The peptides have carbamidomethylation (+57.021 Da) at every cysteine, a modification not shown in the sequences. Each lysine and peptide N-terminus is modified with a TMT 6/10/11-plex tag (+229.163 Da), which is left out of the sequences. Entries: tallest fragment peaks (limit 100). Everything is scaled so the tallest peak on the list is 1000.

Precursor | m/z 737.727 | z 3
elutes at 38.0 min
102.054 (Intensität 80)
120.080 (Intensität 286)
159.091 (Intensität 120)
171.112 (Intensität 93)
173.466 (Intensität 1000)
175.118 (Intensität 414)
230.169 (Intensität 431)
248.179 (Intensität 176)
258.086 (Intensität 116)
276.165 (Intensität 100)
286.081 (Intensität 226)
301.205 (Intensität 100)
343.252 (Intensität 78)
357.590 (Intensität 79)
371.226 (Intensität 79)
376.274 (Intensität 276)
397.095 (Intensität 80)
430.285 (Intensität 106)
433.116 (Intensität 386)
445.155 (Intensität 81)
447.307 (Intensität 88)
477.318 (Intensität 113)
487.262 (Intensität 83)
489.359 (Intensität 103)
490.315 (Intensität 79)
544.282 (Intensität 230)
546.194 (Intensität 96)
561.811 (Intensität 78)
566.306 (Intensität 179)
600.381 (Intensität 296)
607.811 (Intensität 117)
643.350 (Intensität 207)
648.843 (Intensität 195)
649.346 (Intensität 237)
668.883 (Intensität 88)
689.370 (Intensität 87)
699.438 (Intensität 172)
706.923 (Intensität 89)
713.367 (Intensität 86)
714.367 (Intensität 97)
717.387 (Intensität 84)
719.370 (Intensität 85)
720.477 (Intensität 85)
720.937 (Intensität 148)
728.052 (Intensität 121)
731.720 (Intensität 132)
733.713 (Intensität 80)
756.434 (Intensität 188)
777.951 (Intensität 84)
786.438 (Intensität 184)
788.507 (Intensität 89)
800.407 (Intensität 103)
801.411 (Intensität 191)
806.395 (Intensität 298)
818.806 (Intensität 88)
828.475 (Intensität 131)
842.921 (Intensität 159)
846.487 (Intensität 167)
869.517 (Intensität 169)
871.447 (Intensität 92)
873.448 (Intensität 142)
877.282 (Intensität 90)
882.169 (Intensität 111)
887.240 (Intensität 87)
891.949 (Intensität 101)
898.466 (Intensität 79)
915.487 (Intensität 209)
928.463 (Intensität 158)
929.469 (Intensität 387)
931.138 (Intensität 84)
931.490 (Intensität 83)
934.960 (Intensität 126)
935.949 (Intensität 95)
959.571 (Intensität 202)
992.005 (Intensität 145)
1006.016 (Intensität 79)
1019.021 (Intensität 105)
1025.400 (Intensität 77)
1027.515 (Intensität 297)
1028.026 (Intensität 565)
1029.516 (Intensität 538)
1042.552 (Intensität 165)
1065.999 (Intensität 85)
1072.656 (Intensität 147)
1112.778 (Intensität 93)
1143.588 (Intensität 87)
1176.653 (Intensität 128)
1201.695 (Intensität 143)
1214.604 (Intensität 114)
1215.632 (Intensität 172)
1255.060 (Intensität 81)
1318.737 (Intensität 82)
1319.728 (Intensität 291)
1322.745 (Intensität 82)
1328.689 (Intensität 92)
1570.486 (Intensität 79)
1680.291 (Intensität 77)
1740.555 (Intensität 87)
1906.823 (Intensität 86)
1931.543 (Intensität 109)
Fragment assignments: y1 at 175.12, y6 at 600.38, y9 at 915.49, y13++ at 713.37, y15++ at 842.92, y17++ at 934.96, b1 at 343.25, b2 at 430.29, b5 at 786.44, y9-NH3 at 898.47, parent-H2O+++ at 731.72, imm E at 102.05, imm F at 120.08, cleaved tag at 230.17
Proposed peptide: LSPCVIFLDEADALLGAR and a sodium ion in place of a proton (+21.982 Da), position not fixed by the fragments (0.40)

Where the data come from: Sample origin: Thermochaetoides thermophila. Recorded for this sample: strain: CGMCC 3.17990; material: mycelium; medium: CCM medium; time: 3 days growth; temperature: 30, 50 and 55 °C mixed in one TMT set; fraction: 7. The digestion used trypsin. The fragmentation method was HCD, and the measurements were made on Q Exactive Plus.